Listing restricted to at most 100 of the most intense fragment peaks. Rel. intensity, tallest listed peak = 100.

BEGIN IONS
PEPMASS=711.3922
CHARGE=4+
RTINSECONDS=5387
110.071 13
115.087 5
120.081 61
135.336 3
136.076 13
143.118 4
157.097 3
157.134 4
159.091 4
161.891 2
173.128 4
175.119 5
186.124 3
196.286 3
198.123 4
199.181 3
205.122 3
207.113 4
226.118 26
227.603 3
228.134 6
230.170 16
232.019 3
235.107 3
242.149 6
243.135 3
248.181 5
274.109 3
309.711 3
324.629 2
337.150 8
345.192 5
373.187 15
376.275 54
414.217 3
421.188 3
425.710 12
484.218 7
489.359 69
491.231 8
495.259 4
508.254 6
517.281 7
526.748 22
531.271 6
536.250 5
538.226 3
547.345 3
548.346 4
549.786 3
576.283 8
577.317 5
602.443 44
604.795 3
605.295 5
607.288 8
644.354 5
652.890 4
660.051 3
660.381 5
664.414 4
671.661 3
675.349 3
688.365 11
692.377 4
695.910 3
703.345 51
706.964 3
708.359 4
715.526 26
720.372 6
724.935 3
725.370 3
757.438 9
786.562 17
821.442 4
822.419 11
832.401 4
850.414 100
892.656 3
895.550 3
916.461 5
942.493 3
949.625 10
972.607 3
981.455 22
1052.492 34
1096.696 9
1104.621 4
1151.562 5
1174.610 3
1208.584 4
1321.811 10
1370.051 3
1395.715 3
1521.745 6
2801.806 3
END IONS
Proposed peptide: [+229.1629]-TADGEFMAVGAIEPQFYALLLK[+229.1629] (prob. 99%)
Modifications: a TMT 6/10/11-plex tag on the N-terminus and a TMT 6/10/11-plex tag on K22
Intensity explained: 70%
From protein: Alpha-methylacyl-CoA racemase (Amacr, O09174)
Location: 224-245
Species: Mus musculus
Order not shown by the fragments: T1-D3, G4-E5, A11-E13, P14-Q15
Assigned peaks: y(1) 376.275, y(2) 489.359, y(3) 602.443, y(4) 715.526, y(5) 786.562, y(6) 949.625, y(7) 1096.696, y(9) 1321.811, b(3) 517.281, b(5) 703.345, b(6) 850.414, b(7) 981.455, b(8) 1052.492, b(9) 1151.562, b(10) 1208.584, b(13) 1521.745, y(9)-NH3++ 652.890, b(6)-H2O 832.401, a(5) 675.349, a(6) 822.419, int. VG 157.097, int. PQ-CO 198.123, int. YA-CO 207.113, int. PQ 226.118, int. AVG 228.134, int. YA 235.107, int. GAI 242.149, int. IE 243.135, int. PQF 373.187, int. FYAL 495.259, int. PQFY 536.250, int. PQFYA 607.288, int. PQFYAL 720.372, F immonium 120.081, Y immonium 136.076, intact tag 230.170

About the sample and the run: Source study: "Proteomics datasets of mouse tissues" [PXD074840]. Organism: Mus musculus. Digestion was done with trypsin. The spectra come from Orbitrap Exploris 240, and fragmentation was by HCD.